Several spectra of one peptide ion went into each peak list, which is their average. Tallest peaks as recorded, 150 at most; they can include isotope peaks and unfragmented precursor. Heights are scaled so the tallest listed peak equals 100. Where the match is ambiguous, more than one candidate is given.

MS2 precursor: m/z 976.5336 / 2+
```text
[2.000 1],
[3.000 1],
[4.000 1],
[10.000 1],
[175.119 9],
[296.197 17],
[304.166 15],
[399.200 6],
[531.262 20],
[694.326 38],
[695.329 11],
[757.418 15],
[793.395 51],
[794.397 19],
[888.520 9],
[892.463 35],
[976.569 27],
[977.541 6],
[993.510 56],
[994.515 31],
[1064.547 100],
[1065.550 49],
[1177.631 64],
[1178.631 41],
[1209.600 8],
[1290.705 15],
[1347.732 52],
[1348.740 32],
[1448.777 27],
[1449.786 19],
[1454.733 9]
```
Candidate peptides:
* LSLW[Trp->Kynurenin]TGLLATVVYNQNR, probability 99%
Mods: oxidation to kynurenine on W4 | Elemental formula: C88H142N24O26 | Share of listed intensity explained: 93% | Bonds covered: 11 of 16 | From protein: Phenylalanine--tRNA ligase beta subunit (pheT, P07395) | Organism: Escherichia coli
Annotated peaks: 175.119 y1, 296.197 b3-H2O, 304.166 internal LW[Trp->Kynurenin], 531.262 y4, 694.326 y5, 695.329 y5 isotope, 757.418 b7-H2O, 793.395 y6, 794.397 y6 isotope, 888.520 b8, 892.463 y7, 993.510 y8, 994.515 y8 isotope, 1064.547 y9, 1065.550 y9 isotope, 1177.631 y10, 1178.631 y10 isotope, 1290.705 y11, 1347.732 y12, 1348.740 y12 isotope, 1448.777 y13, 1449.786 y13 isotope

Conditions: The sample was obtained from Escherichia coli. The technique used to fragment the peptides was HCD.